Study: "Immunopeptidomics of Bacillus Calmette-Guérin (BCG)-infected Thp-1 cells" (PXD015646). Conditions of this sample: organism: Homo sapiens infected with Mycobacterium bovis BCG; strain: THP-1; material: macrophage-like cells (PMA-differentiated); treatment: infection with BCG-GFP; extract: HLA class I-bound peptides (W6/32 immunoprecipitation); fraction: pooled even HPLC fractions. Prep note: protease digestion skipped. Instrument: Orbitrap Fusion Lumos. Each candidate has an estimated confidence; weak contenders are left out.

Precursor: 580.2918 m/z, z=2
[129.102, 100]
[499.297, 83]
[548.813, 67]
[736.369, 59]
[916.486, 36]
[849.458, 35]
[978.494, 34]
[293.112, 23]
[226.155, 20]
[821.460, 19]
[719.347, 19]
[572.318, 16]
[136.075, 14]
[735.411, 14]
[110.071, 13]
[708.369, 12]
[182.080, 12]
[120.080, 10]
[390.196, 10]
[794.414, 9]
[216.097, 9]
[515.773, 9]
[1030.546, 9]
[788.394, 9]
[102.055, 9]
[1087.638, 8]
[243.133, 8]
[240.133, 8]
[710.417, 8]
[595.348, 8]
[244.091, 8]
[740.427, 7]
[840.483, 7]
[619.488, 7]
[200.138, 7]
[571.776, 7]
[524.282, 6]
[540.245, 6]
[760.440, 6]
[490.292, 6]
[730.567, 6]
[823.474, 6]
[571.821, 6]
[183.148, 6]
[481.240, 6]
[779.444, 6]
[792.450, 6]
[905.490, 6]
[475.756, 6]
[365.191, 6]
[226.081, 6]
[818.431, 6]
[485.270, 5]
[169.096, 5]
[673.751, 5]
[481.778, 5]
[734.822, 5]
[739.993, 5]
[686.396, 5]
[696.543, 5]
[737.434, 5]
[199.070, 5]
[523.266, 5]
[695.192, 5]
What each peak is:
ion	m/z
imm(E)	102.055
imm(H)	110.071
imm(Y)	136.075
y1	182.080
a2	216.097
b2-18	226.081
b2	244.091
y2-18	293.112
internal INH	365.191
b8-17^2	481.240
b4	485.270
y8^2	523.266
prec-17^2	571.776
b6-17	719.347
b6	736.369
y6	788.394
a7	821.460
b7	849.458
y7	916.486
b8	978.494
Peptide: NEKINHLEY
Certainty: secure, 99%
Competing matches: none
Modifications: none | Elemental formula: C51H78N14O17 | Calculated mass: 1158.5669 Da | Mass error: +1.8 ppm | Cleavages seen: 7 of 8 | Protein match: Double-strand-break repair protein rad21 homolog (RAD21, O60216) | Position in protein: 203-211